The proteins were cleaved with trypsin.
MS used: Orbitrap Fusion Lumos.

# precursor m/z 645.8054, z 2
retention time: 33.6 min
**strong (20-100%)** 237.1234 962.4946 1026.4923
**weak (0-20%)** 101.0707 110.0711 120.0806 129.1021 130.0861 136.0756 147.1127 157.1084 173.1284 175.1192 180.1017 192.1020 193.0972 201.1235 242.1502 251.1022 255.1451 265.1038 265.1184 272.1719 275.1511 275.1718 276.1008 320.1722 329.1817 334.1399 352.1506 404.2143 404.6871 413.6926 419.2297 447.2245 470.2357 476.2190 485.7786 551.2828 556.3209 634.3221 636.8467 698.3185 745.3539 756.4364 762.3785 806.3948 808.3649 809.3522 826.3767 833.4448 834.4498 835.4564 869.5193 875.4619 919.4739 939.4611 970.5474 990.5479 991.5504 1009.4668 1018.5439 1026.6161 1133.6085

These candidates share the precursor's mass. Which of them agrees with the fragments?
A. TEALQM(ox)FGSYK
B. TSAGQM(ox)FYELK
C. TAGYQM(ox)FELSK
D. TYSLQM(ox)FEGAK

D

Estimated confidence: 0.99
Assignments: y1 147.1127; y3 275.1718; y4 404.2143; y5 551.2828; y6 698.3185; y7 826.3767; y7 2+ 413.6926; y8 939.4611; y8 2+ 470.2357; y9 1026.4923; b2 265.1184; b3 352.1506; y1-H2O 129.1021; y1-NH3 130.0861; y2-NH3 201.1235; y6-CH4SO 634.3221; y7-CH4SO 762.3785; y7-H2O 808.3649; y7-NH3 809.3522; y7-H2O 2+ 404.6871; y8-CH4SO 875.4619; y9-CH4SO 962.4946; y9-NH3 1009.4668; b3-H2O 334.1399; b4-H2O 447.2245; a2 237.1234; internal LQ 242.1502; internal YS 251.1022; internal QM(ox) 276.1008; internal SLQ 329.1817; internal SLQM(ox) 476.2190; imm Q 101.0707; imm F 120.0806; imm Y 136.0756